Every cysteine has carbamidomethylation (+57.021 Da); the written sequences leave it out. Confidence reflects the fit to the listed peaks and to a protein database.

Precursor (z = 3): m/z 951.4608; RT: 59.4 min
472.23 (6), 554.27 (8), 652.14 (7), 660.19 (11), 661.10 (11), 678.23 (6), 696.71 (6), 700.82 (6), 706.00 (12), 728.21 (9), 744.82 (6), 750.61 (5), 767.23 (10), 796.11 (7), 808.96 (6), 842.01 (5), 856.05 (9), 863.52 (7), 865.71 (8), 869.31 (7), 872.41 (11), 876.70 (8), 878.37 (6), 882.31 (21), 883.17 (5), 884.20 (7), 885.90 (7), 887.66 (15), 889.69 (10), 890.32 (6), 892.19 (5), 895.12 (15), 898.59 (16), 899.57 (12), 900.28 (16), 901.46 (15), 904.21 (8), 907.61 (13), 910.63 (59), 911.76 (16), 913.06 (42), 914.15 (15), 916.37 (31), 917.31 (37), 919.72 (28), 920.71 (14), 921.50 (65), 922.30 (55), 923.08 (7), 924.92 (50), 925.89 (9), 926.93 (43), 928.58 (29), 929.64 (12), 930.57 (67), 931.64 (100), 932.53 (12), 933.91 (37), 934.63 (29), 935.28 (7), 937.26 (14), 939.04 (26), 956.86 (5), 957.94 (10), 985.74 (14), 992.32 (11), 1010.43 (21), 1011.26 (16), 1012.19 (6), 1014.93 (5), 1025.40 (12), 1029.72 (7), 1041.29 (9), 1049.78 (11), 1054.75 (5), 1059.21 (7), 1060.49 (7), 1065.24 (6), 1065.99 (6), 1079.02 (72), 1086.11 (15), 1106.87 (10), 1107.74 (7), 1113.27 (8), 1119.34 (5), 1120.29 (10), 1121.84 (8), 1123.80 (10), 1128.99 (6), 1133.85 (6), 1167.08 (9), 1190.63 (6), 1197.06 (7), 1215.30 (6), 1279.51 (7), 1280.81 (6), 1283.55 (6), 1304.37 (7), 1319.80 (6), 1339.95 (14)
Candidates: unassigned
Neutral mass: 2851.361 Da

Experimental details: Peptides were produced with trypsin as the protease. MS/MS fragmentation: CID. Fragment m/z values are accurate only to about 0.5.